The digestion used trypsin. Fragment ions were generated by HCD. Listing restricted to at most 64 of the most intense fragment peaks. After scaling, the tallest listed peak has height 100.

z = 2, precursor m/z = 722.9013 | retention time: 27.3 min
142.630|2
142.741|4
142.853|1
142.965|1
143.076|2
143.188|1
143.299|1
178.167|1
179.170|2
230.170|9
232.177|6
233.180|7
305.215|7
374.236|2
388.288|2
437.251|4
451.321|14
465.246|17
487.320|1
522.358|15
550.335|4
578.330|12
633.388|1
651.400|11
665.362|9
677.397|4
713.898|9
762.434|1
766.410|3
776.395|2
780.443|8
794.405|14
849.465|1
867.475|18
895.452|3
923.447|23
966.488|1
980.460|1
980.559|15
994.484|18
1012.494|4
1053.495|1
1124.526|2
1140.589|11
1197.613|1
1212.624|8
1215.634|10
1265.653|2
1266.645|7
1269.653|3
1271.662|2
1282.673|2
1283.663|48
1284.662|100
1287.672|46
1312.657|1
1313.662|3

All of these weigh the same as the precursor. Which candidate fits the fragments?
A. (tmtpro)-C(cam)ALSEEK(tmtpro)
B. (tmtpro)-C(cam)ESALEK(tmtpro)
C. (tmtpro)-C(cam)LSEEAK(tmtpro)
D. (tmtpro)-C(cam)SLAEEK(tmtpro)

Final answer: C, (tmtpro)-C(cam)LSEEAK(tmtpro).

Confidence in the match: near certain, 99%
Peak assignments: y(1) +K(tmtpro) at 451.321 | y(2) +A at 522.358 | y(3) +E at 651.400 | y(4) +E at 780.443 | y(5) +S at 867.475 | y(6) +L at 980.559 | b(1) +(tmtpro)-C(cam) at 465.246 | b(2) +L at 578.330 | b(3) +S at 665.362 | b(4) +E at 794.405 | b(5) +E at 923.447 | b(6) +A at 994.484 | y(3)-H2O at 633.388 | y(4)-H2O at 762.434 | y(5)-H2O at 849.465 | b(4)-H2O at 776.395 | a(1) at 437.251 | a(2) at 550.335 | a(4) at 766.410 | a(5) at 895.452 | a(6) at 966.488 | precursor-H2O²⁺ at 713.898 | cleaved tag at 305.215